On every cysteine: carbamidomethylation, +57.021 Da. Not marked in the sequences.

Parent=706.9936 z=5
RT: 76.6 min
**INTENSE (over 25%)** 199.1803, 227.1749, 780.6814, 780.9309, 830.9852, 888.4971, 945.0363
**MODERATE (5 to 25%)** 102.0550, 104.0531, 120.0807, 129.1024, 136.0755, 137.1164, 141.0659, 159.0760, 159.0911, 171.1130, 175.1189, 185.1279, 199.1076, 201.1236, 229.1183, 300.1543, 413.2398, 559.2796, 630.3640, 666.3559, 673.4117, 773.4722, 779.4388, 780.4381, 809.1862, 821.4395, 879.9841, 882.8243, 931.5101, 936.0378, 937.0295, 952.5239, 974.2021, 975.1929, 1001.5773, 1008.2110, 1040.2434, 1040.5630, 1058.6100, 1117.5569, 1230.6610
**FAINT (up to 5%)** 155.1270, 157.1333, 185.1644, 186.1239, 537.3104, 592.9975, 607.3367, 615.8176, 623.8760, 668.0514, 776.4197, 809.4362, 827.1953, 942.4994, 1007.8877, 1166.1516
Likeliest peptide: LLADPTGAFGKETDLLLDDSLVSIFGNRRLKR
Assignment confidence: probable
Formula: C157H260N44O48
Monoisotopic mass: 3529.9257 Da
Explained intensity: 62%
Backbone bonds with an ion: 15 of 31
Source protein: Peroxiredoxin-5, mitochondrial (PRDX5, P30044)
Protein positions: 149-180
Order taken from the database: A3-D4, G7-A8, F9-K11, T13-L15, S20-L21, S23-K31
Peak labels: imm E 102.0550; imm F 120.0807; internal-TG-H2O 141.0659; internal-LA-CO 157.1333; internal-TG 159.0760; internal-PT-CO 171.1130; y1 175.1189; internal-LA 185.1279; internal-GK 186.1239; internal-PT 199.1076; a2 199.1803; internal-SL 201.1236; b2 227.1749; internal-DL 229.1183; internal-LAD 300.1543; b4 413.2398; y10++ 623.8760; y16+++ 630.3640; y17+++ 668.0514; y11++ 673.4117; y13++ 773.4722; y14++ 830.9852; y15-NH3++ 879.9841; y15++ 888.4971; y24+++ 931.5101; y16-H2O++ 936.0378; y16++ 945.0363; y26+++ 974.2021; y17++ 1001.5773; y27+++ 1007.8877; y28+++ 1040.2434; y20++ 1166.1516; y21++ 1230.6610

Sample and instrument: Derived from Homo sapiens. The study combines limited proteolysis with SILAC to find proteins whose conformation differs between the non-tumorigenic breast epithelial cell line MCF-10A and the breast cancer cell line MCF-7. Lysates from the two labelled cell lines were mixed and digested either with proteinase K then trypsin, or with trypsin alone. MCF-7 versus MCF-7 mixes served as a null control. Conditions of this sample: strain: MCF-7; material: cell lysate; method: SILAC, Q Exactive; silac pair: MCF-7 vs MCF-7 control. Proteins were digested with trypsin. Spectra were acquired by HCD fragmentation.